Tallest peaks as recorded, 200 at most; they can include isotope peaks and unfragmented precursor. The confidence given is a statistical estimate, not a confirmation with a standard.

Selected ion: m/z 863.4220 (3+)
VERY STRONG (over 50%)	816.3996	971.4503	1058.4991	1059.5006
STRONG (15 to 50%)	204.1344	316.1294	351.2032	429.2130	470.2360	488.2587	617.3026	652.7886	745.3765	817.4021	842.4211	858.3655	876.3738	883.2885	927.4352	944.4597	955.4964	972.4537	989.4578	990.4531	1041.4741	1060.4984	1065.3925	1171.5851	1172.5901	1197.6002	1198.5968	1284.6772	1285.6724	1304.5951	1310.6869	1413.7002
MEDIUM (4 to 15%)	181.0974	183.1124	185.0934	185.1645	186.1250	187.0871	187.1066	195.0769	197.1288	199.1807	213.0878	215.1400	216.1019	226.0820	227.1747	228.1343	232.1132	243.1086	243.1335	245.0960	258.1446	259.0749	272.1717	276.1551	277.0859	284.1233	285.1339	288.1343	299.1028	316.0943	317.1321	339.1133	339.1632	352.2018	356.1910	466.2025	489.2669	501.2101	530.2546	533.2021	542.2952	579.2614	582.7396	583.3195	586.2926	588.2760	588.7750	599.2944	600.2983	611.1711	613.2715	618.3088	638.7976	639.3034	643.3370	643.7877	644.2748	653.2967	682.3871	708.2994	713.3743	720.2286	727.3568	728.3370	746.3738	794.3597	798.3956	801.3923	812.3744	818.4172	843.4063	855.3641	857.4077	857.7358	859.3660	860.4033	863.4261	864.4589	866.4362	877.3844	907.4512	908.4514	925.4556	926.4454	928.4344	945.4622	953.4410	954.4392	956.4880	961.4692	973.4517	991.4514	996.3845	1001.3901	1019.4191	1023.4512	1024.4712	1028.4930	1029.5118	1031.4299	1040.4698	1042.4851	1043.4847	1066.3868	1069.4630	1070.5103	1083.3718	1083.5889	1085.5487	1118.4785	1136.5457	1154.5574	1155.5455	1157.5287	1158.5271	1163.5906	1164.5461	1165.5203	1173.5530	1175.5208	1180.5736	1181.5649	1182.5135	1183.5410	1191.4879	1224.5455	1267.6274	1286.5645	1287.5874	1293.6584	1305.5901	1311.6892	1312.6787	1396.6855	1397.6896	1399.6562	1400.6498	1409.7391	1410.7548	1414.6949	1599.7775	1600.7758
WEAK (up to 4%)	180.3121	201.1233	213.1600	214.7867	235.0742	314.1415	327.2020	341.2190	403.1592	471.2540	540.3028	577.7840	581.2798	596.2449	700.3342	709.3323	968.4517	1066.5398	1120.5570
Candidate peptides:
  [Acetyl]-SM[Oxidation]GGKEDLIWELLNQAQEHFGK	90%
Formula: C114H174N30O37S; Calculated monoisotopic mass: 2587.2377 Da; Share of listed intensity explained: 62%; Backbone bonds with an ion: 14 of 21; Source protein: Serotransferrin (TF, P02787); Location: 274-295; Species: Homo sapiens; Observed mass: 2587.244 Da
Interpreted peaks:
y2-H2O	186.1250
y2-NH3	187.1066
internal LI-CO	199.1807
y2	204.1344
b2-CH4SO	213.0878
internal EL-CO	215.1400
internal LI	227.1747
internal LN	228.1343
internal NQ	243.1086
internal EL	243.1335
internal KE	258.1446
b2-H2O	259.0749
b2	277.0859
internal HF	285.1339
b3-H2O	316.0943
b6-NH3++	316.1294
internal LLN	341.2190
y3	351.2032
internal LNQ	356.1910
internal IWE	429.2130
internal AQEH	466.2025
y4	488.2587
y4 isotope	489.2669
b5-H2O	501.2101
internal LIWE	542.2952
y10-NH3++	577.7840
b10-H2O++	579.2614
y10++	586.2926
b10++	588.2760
b10++ isotope	588.7750
y5-H2O	599.2944
y5	617.3026
y5 isotope	618.3088
b11-H2O++	643.7877
b11-NH3++	644.2748
b11++	652.7886
b12-H2O++	700.3342
b12++	709.3323
y6-H2O	727.3568
y6-NH3	728.3370
y6	745.3765
y6 isotope	746.3738
y7-H2O	798.3956
b8-CH4SO	812.3744
y7	816.3996
y7 isotope	817.4021
precursor-H2O+++	857.4077
precursor-H2O+++ isotope	857.7358
b8-H2O	858.3655
b8-H2O isotope	859.3660
b8	876.3738
b8 isotope	877.3844
b9-CH4SO	925.4556
y8-H2O	926.4454
y8-NH3	927.4352
y8-NH3 isotope	928.4344
y8	944.4597
y8 isotope	945.4622
a9	961.4692
b9-H2O	971.4503
b9-H2O isotope	972.4537
b9-H2O 2nd isotope	973.4517
b9	989.4578
b9 isotope	990.4531
b9 2nd isotope	991.4514
y9-H2O	1040.4698
y9-NH3	1041.4741
y9-NH3 isotope	1042.4851
y9-NH3 2nd isotope	1043.4847
y9	1058.4991
y9 isotope	1059.5006
y9 2nd isotope	1060.4984
y10-NH3	1154.5574
b10-H2O	1157.5287
b10-H2O isotope	1158.5271
y10	1171.5851
y10 isotope	1172.5901
b10	1175.5208
y11-NH3	1267.6274
y11	1284.6772
y11 isotope	1285.6724
b11-H2O	1286.5645
b11	1304.5951
b11 isotope	1305.5901
y12-NH3	1396.6855
y12-NH3 isotope	1397.6896
b12-H2O	1399.6562
b12-H2O isotope	1400.6498
y12	1413.7002
y12 isotope	1414.6949
y13	1599.7775
y13 isotope	1600.7758

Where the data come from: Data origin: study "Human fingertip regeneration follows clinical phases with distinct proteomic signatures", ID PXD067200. Sample: Homo sapiens. Sample details: material: wound fluid; clinical group: fingertip amputation wound; treatment: silicone finger cap. Digested with trypsin. The instrument was Q Exactive HF.